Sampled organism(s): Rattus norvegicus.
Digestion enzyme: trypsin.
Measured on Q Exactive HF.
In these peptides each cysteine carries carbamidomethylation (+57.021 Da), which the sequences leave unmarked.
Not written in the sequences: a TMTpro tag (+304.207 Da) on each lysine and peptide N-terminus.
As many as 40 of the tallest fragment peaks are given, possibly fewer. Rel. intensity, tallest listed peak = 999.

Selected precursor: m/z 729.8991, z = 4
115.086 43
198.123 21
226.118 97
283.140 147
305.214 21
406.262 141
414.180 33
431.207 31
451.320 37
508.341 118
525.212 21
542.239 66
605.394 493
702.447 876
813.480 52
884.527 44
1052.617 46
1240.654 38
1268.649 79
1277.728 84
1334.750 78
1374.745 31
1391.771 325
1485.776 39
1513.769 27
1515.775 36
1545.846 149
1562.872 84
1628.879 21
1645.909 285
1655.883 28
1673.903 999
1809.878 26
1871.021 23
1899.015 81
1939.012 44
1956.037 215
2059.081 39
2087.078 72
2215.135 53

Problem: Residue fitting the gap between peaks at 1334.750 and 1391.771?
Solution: The gap equals 57.021 and corresponds to glycine (G), which has a residue mass of 57.021.

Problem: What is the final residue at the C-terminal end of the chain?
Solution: Lysine, written K.

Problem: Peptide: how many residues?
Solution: Length: 23 residues.

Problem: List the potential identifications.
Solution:
1. TPPQRPAPQGGPGQPQGMQPPGK: very high, 99%

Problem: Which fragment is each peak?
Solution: 451.32 y1, 508.34 y2, 605.39 y3, 702.45 y4, 406.26 b1, 884.53 b5, 1052.62 b7, 1277.73 b9, 1334.75 b10, 1391.77 b11, 1545.85 b13, 1673.90 b14, 1899.02 b16, 1956.04 b17, 2087.08 b18, 2215.14 b19, 813.48 y5-NH3, 1374.75 b11-NH3, 1655.88 b14-H2O, 1939.01 b17-NH3, 1645.91 a14, 1871.02 a16, 2059.08 a18, 198.12 int PQ-CO, 226.12 int PQ, 283.14 int PQG, 414.18 int PQGM, 542.24 int PQGMQ, 305.21 cleaved tag

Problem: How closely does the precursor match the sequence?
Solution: Calculation gives m/z 729.8994, hence an error of -0.4 ppm.